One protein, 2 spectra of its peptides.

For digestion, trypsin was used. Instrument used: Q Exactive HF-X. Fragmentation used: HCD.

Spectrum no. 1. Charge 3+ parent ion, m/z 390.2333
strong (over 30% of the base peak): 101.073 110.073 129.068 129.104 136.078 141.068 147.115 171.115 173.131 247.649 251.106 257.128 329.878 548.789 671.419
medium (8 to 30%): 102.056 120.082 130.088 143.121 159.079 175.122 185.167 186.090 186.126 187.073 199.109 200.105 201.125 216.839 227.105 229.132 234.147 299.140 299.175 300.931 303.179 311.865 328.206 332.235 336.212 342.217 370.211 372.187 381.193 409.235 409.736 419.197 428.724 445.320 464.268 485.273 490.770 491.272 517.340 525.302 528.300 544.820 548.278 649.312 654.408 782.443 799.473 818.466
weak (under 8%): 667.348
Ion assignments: 147.115 -> y1 +K, 332.235 -> y3 +GK, 445.320 -> y4 +I, 671.419 -> y6 +PE, 336.212 -> y6++, 799.473 -> y7 +Q, 464.268 -> y9++ +GA, 528.300 -> y11++ +GA, 171.115 -> b2 +LG, 299.175 -> b4 +AG, 370.211 -> b5 +A, 129.104 -> y1-H2O, 130.088 -> y1-NH3, 782.443 -> y7-NH3, 491.272 -> y10-NH3++, 143.121 -> a2, 342.217 -> a5, 186.090 -> int. GAG, 200.105 -> int. AGA, 257.128 -> int. GAQ, 101.073 -> Q immonium, 102.056 -> E immonium
Proposed peptide: LGAGAQPEIGKK (firm, 99%)

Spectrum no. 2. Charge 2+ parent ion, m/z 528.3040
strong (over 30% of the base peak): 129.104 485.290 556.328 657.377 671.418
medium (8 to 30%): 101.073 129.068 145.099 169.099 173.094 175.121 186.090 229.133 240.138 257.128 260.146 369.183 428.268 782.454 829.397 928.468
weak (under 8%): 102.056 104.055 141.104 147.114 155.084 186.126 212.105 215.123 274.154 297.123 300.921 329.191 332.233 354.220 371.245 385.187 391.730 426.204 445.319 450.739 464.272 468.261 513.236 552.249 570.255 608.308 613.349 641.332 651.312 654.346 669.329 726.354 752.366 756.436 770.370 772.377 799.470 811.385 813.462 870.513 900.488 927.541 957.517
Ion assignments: 147.114 -> y1 +K, 332.233 -> y3 +GK, 445.319 -> y4 +I, 671.418 -> y6 +PE, 799.470 -> y7 +Q, 870.513 -> y8 +A, 927.541 -> y9 +G, 464.272 -> y9++, 129.068 -> b2 +GA, 186.090 -> b3 +G, 257.128 -> b4 +A, 385.187 -> b5 +Q, 129.104 -> y1-H2O, 782.454 -> y7-NH3, 391.730 -> y7-NH3++, 101.073 -> a2, 229.133 -> a4, 102.056 -> E immonium
Proposed peptide: GAGAQPEIGKK (firm, 99%)

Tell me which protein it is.
Cell division protein FtsZ (ftsZ, A0A1D2K4K9, Brochothrix thermosphacta).

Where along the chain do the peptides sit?
LGAGAQPEIGKK (69-80), GAGAQPEIGKK (70-80).

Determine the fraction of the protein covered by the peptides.
Of the 376 residues in the protein, the peptides cover 12, or 3%.